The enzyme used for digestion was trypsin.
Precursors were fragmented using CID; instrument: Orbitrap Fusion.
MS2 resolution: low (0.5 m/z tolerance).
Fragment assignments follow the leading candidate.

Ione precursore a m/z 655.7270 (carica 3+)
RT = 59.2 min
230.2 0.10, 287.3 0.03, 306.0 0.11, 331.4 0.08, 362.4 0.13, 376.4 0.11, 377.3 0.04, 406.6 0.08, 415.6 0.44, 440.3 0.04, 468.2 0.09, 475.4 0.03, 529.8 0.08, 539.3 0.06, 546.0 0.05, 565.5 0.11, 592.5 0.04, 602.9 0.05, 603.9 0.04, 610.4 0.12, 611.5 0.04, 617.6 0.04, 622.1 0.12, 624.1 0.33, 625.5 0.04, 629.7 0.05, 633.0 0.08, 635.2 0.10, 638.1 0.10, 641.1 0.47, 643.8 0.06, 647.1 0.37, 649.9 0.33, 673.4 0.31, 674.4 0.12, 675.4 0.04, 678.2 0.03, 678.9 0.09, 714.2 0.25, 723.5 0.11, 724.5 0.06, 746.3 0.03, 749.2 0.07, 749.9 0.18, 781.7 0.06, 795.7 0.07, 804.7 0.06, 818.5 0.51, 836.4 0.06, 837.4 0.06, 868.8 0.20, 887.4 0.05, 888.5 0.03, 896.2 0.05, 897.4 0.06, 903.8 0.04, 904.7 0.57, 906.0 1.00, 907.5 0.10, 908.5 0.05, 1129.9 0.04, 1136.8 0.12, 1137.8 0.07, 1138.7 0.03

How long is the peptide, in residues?
Length: 15 residues.

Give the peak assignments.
{"376.4": "y1", "475.4": "y2", "673.4": "y4", "415.6": "y5++", "529.8": "y8++", "1129.9": "y9", "565.5": "y9++", "622.1": "y10++", "678.9": "y11++", "714.2": "y12++", "749.9": "y13++", "331.4": "b1", "468.2": "b2", "539.3": "b3", "610.4": "b4", "306.0": "b4++", "723.5": "b5", "362.4": "b5++", "907.5": "b7", "1136.8": "b10", "647.1": "b11++", "795.7": "b14++", "638.1": "b11-H2O++", "440.3": "a2", "649.9": "precursor-H2O+++", "377.3": "y1 M+1", "611.5": "b4 M+1", "674.4": "y4 M+1", "724.5": "b5 M+1", "908.5": "b7 M+1", "1137.8": "b10 M+1"}

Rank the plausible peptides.
1) (tmt)-THAALIAGGDRPTVK(tmt) (99%)

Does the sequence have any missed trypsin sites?
No, none.

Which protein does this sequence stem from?
FAD-dependent oxidoreductase (PAPYR_1887, A0ABQ8UW21), residues 401 to 415.

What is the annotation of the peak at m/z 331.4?
m/z 331.4 is assigned as b1, that is, the first residue (T), charge 1+.